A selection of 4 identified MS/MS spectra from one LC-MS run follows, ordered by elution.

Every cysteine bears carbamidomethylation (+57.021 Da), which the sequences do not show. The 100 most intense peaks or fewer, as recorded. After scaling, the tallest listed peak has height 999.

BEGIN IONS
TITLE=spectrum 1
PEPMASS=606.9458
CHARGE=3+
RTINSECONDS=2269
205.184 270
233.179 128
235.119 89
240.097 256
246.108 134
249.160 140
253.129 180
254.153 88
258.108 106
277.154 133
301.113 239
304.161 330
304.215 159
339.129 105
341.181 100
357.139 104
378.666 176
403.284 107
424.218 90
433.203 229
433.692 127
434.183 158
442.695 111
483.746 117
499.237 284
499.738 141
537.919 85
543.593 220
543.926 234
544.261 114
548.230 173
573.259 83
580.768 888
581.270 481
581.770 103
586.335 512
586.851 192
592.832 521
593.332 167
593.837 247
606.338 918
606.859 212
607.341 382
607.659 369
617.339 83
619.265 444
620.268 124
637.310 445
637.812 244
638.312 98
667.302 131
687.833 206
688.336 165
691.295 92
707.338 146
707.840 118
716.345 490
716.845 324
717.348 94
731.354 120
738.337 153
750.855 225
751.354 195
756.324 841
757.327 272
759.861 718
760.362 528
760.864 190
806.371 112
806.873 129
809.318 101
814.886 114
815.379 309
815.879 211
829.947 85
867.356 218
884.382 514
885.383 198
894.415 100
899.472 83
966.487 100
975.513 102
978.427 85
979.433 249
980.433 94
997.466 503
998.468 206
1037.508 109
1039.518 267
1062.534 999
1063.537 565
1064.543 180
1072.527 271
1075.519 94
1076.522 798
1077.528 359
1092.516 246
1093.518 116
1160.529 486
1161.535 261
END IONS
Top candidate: (carb)-EQSGTIYLQHADEER
Match confidence: secure
Calculated monoisotopic mass: 1817.8180 Da | Explained intensity: 52% | Residues whose order the peaks leave open: E1-Q2, E14-R15
What each peak is:
580.77: y9 2+
756.32: y6
759.86: y13 2+
760.36: y13 2+ isotope
884.38: y7
997.47: y8
716.35: y12 2+
1160.53: y9
581.27: y9 2+ isotope
637.31: y10 2+
619.27: y5
304.16: y2
716.85: y12 2+ isotope
815.38: y14-NH3 2+
499.24: y8 2+
757.33: y6 isotope
1161.54: y9 isotope
637.81: y10 2+ isotope
301.11: b2
433.20: y3
750.86: y13-H2O 2+
867.36: y7-NH3
815.88: y14-NH3 2+ isotope
998.47: y8 isotope
687.83: y11 2+
885.38: y7 isotope
751.35: y13-H2O 2+ isotope
760.86: y13 2+ 2nd isotope
378.67: y6 2+
548.23: y4
688.34: y11 2+ isotope
434.18: y7-NH3 2+
707.34: y12-H2O 2+
499.74: y8 2+ isotope
249.16: internal IY-CO
246.11: internal SGT
277.15: internal IY
433.69: y7-H2O 2+
620.27: y5 isotope
707.84: y12-H2O 2+ isotope
814.89: y14-H2O 2+
442.70: y7 2+
581.77: y9 2+ 2nd isotope
638.31: y10 2+ 2nd isotope
717.35: y12 2+ 2nd isotope

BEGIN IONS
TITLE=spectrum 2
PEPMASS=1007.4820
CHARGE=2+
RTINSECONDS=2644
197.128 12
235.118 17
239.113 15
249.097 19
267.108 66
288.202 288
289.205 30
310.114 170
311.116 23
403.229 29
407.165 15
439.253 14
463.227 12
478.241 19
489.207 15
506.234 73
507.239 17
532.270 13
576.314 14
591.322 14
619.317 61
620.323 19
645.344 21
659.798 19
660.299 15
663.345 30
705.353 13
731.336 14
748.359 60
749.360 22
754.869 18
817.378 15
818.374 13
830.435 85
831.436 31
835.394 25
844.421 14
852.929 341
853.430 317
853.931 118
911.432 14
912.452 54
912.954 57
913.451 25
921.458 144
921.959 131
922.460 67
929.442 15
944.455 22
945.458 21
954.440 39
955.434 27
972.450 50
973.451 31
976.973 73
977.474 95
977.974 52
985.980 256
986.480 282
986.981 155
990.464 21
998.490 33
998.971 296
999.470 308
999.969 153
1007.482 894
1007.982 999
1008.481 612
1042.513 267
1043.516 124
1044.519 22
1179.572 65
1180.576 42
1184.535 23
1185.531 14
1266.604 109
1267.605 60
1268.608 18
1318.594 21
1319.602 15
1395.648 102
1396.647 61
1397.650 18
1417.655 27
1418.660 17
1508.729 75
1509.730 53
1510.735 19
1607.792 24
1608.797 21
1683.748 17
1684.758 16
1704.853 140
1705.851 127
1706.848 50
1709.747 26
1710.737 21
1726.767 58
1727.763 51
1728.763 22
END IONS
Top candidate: (carb)-EHPVIESHPDNALEDLR
Match confidence: secure
Calculated monoisotopic mass: 2012.9552 Da | Explained intensity: 84% | Residues whose order the peaks leave open: P9-D10, N11-L13, L16-R17
What each peak is:
1007.98: precursor 2+ isotope
1007.48: precursor 2+
1008.48: precursor 2+ 2nd isotope
852.93: y15 2+
853.43: y15 2+ isotope
999.47: precursor-NH3 2+ isotope
998.97: precursor-NH3 2+
288.20: y2
1042.51: y9
310.11: b2
999.97: precursor-NH3 2+ 2nd isotope
921.46: y16 2+
1704.85: y15
921.96: y16 2+ isotope
1705.85: y15 isotope
1043.52: y9 isotope
853.93: y15 2+ 2nd isotope
1266.60: y11
1395.65: y12
830.44: y7
1508.73: y13
506.23: b4
922.46: y16 2+ 2nd isotope
1179.57: y10
619.32: b5
1396.65: y12 isotope
1267.61: y11 isotope
748.36: b6
1726.77: b15
912.95: y16-H2O 2+ isotope
912.45: y16-H2O 2+
1509.73: y13 isotope
1727.76: b15 isotope
972.45: b8
1706.85: y15 2nd isotope
1180.58: y10 isotope
954.44: b8-H2O
831.44: y7 isotope
973.45: b8 isotope
663.35: internal PVIESH
289.21: y2 isotope
403.23: y3
1709.75: b15-NH3
913.45: y16-H2O 2+ 2nd isotope
835.39: b7
1607.79: y14
1184.54: b10
311.12: b2 isotope
749.36: b6 isotope
1044.52: y9 2nd isotope
944.46: a8
1728.76: b15 2nd isotope
945.46: a8 isotope
1608.80: y14 isotope
1710.74: b15-NH3 isotope
1510.74: y13 2nd isotope
478.24: a4
620.32: b5 isotope
1397.65: y12 2nd isotope
1268.61: y11 2nd isotope
754.87: y13 2+
235.12: internal HP
507.24: b4 isotope
817.38: b7-H2O
407.17: b3
591.32: a5
844.42: y15-NH3 2+
1185.53: b10 isotope
439.25: internal PVIE
532.27: y4
197.13: internal PV

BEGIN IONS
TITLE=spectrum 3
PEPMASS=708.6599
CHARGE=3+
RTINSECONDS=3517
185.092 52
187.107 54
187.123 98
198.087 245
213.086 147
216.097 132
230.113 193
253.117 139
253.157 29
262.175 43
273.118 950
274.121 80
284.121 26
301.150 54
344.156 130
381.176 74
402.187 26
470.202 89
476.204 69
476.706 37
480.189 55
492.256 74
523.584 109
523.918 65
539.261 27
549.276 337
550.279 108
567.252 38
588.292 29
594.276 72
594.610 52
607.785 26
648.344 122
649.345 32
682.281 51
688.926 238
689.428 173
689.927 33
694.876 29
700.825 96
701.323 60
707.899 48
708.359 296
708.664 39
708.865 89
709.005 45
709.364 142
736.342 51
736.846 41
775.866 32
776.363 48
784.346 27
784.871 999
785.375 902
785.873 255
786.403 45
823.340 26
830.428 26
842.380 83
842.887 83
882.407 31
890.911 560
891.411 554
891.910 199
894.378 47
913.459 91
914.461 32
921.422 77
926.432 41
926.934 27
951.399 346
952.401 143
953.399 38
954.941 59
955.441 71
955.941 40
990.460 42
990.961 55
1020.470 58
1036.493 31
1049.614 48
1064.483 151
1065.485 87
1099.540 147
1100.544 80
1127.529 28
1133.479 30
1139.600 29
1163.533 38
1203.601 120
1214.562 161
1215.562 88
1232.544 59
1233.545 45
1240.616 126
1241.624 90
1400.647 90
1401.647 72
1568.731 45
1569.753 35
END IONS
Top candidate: (carb)-TAGAPDPAWDWQHVGPGYR
Match confidence: secure
Calculated monoisotopic mass: 2122.9609 Da | Explained intensity: 66% | Residues whose order the peaks leave open: Q12-H13, P16-R19
What each peak is:
784.87: y13 2+
273.12: b3
785.38: y13 2+ isotope
890.91: y15 2+
891.41: y15 2+ isotope
549.28: y5
785.87: y13 2+ 2nd isotope
198.09: b2-H2O
891.91: y15 2+ 2nd isotope
1214.56: y10
213.09: internal PD
1099.54: y9
216.10: b2
344.16: b4
648.34: y6
550.28: y5 isotope
700.83: y11 2+
913.46: y8
1400.65: y11
470.20: internal DPAW
1215.56: y10 isotope
842.89: y14 2+ isotope
842.38: y14 2+
274.12: b3 isotope
1100.54: y9 isotope
381.18: internal APDP
492.26: y4
1401.65: y11 isotope
955.44: y17 2+ isotope
701.32: y11 2+ isotope
954.94: y17 2+
990.96: y18 2+ isotope
185.09: internal PD-CO
682.28: internal PDPAWD
736.34: y12 2+
776.36: y13-NH3 2+
1568.73: y13
990.46: y18 2+
926.43: y16 2+
736.85: y12 2+ isotope
955.94: y17 2+ 2nd isotope
567.25: internal PDPAW
775.87: y13-H2O 2+
914.46: y8 isotope
649.35: y6 isotope
926.93: y16 2+ isotope
607.79: y10 2+
284.12: internal APD

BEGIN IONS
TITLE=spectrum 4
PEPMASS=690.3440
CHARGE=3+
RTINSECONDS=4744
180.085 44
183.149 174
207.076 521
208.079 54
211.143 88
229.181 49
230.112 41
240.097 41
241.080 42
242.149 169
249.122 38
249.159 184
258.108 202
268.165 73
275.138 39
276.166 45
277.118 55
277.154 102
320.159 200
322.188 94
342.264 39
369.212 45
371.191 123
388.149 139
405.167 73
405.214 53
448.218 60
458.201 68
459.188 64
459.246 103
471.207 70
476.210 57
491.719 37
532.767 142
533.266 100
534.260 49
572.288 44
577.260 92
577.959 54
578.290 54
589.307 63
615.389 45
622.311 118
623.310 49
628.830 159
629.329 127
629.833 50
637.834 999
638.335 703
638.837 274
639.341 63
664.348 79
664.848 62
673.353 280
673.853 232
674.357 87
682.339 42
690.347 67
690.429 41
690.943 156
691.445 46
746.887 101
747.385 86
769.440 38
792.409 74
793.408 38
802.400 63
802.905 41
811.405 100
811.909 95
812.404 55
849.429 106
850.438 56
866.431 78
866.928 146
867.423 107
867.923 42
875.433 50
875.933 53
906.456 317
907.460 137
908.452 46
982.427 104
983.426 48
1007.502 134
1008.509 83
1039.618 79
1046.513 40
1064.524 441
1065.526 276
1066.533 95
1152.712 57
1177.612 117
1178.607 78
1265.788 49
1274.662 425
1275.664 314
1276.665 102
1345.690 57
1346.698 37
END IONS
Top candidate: (carb)-YLQEFAPLGTGGGLYHFR
Match confidence: secure
Calculated monoisotopic mass: 2068.0167 Da | Explained intensity: 86% | Residues whose order the peaks leave open: G13-L14, F17-R18
What each peak is:
637.83: y12 2+
638.34: y12 2+ isotope
207.08: b1
1064.52: y10
1274.66: y12
906.46: y8
1275.66: y12 isotope
673.35: y13 2+
1065.53: y10 isotope
638.84: y12 2+ 2nd isotope
673.85: y13 2+ isotope
258.11: internal QE
320.16: b2
249.16: internal LY-CO
183.15: internal PL-CO
242.15: internal LQ
628.83: y12-H2O 2+
866.93: y16-NH3 2+
532.77: y10 2+
907.46: y8 isotope
1007.50: y9
629.33: y12-H2O 2+ isotope
371.19: internal LQE
622.31: y4
1177.61: y11
867.42: y16-NH3 2+ isotope
849.43: y7
459.25: y3
277.15: internal LY
1276.67: y12 2nd isotope
746.89: y14 2+
811.41: y15 2+
533.27: y10 2+ isotope
811.91: y15 2+ isotope
1066.53: y10 2nd isotope
322.19: y2
577.26: b4
211.14: internal PL
674.36: y13 2+ 2nd isotope
747.39: y14 2+ isotope
1008.51: y9 isotope
664.35: y13-H2O 2+
866.43: y16-H2O 2+
1178.61: y11 isotope
792.41: y6
268.17: internal PLG
690.35: precursor 3+
639.34: y12 2+ 3rd isotope
589.31: y11 2+
802.40: y15-H2O 2+
664.85: y13-H2O 2+ isotope
448.22: b3
1345.69: y13
476.21: internal QEFA
850.44: y7 isotope
812.40: y15 2+ 2nd isotope
277.12: internal EF
208.08: b1 isotope
875.93: y16 2+ isotope
629.83: y12-H2O 2+ 2nd isotope
875.43: y16 2+
623.31: y4 isotope
369.21: internal PLGT
867.92: y16-NH3 2+ 2nd isotope
240.10: internal QE-H2O
230.11: internal QE-CO
802.91: y15-H2O 2+ isotope
1046.51: y10-H2O
249.12: internal EF-CO
793.41: y6 isotope
1346.70: y13 isotope

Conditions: The biological material was derived from Homo sapiens. The sample: strain: BT-474; material: cultured breast cancer cells; extract: full proteome, hydrophilic strong anion exchange fractionation; fraction: 20. The protease here was trypsin. Fragmentation method: HCD.